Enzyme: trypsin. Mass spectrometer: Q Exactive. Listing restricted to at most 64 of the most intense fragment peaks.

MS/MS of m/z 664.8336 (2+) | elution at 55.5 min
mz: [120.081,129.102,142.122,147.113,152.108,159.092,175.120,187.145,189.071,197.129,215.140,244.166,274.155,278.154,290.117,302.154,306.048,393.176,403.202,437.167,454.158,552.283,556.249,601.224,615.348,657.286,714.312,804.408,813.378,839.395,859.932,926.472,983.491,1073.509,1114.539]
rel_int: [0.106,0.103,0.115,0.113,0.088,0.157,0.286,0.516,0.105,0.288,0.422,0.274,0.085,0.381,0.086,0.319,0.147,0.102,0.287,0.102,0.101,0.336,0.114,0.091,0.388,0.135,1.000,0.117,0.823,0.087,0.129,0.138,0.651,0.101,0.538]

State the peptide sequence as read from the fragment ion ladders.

A neutral mass of 1327.653 Da follows from the precursor at m/z 664.8336 with charge 2+.

Stepping through the y ions from the C-terminus, beginning from water plus a proton (19.018):
y1 147.113: +128.095 = K
y2 278.154: +131.041 = M
y3 393.176: +115.022 = D
y4 556.249: +163.073 = Y
y5 657.286: +101.037 = T
y6 714.312: +57.026 = G
y7 813.378: +99.066 = V
y8 926.472: +113.094 = L/I
y9 983.491: +57.019 = G
y10 1114.539: +131.048 = M
The last y ion falls 214.12 short of MH+, which corresponds to a gap, perhaps L/I + T

With a proton (1.007) as the starting point, the b ladder from the N-terminus reads:
b2 215.140: +214.133 = a gap, perhaps L/I + T
b4 403.202: +188.062 = a gap, perhaps G + M, or S + T
b6 615.348: +212.146 = a gap, perhaps L/I + V

That gives {214.133}MGLVGTYDMK; these steps do not settle the rest. L stands for leucine or isoleucine, which have the same mass.

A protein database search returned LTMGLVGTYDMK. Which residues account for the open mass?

214.133 = LT (calculated 214.132)
Its calculated mass is 1327.652 Da, and the precursor gives 1327.653.

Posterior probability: 0.99
What each peak is: y1-18 (129.10), y1 (147.11), a2 (187.15), internal-MG (189.07), b2-18 (197.13), b2 (215.14), y2 (278.15), internal-TMG (290.12), internal-MGL (302.15), y3 (393.18), b4 (403.20), internal-GTYD (437.17), y4 (556.25), b6 (615.35), y5 (657.29), y6 (714.31), y7 (813.38), y8 (926.47), y9 (983.49), y10 (1114.54)